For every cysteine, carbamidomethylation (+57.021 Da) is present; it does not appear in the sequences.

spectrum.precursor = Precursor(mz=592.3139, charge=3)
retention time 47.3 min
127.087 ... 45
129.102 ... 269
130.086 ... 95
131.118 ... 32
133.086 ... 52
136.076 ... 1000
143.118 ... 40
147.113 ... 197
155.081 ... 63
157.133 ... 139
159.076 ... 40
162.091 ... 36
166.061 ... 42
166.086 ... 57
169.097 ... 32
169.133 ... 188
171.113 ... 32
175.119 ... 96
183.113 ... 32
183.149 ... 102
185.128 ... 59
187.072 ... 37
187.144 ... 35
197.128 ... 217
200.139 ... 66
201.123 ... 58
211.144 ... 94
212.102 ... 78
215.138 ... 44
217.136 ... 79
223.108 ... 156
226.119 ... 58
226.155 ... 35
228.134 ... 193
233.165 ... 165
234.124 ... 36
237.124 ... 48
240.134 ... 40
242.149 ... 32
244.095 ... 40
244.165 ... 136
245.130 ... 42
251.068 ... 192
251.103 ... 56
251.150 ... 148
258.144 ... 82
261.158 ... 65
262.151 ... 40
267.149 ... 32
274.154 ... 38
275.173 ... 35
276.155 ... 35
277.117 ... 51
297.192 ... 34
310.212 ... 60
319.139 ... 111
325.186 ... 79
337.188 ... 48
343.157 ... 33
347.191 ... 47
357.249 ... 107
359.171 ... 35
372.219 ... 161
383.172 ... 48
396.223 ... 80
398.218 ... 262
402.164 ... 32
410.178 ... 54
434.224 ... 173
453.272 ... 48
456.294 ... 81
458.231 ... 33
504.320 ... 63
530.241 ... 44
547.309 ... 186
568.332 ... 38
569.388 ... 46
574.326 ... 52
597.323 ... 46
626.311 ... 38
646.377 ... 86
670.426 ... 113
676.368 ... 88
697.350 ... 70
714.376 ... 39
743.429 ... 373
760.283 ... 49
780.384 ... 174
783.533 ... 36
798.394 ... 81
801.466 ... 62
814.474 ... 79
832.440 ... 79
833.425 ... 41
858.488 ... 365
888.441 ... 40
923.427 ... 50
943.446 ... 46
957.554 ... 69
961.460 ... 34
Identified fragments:
129.102,y1-H2O
130.086,y1-NH3
136.076,immonium Y
147.113,y1
251.150,b2
258.144,y2-H2O
274.154,y5^2
276.155,y2
310.212,internal PVI
347.191,y3
372.219,y7^2
398.218,b3
434.224,y4
547.309,y5
597.323,internal PVISAE
626.311,b5
646.377,y6
697.350,b6
743.429,y7
780.384,b7-H2O
798.394,b7
943.446,b8-H2O
961.460,b8
Candidate: IHFPMATYAPVISAEK
Certainty: 99%
Elemental formula: C83H127N19O22S | Precursor neutral mass: 1773.920 Da | Order not fixed by the main ion series: I1-H2, P4-M5

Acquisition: Proteins of the sea anemone Heteractis magnifica tentacle and column were profiled by integrating transcriptome and shotgun proteomics to catalogue venom and functional protein families. This deposit holds tissue proteome runs; the tissues were compared descriptively. Tissue lysed in urea buffer with protease inhibitors, 10 kDa ultrafiltration, TCEP reduction, iodoacetamide alkylation, acetone precipitation, trypsin digestion, C18 desalting; Easy-nanoLC 1200 with Q Exactive Plus, positive mode, HCD data-dependent acquisition. Sample conditions: organism: Heteractis magnifica; material: tentacle tissue. enzyme=trypsin. Fragment ions were generated by HCD.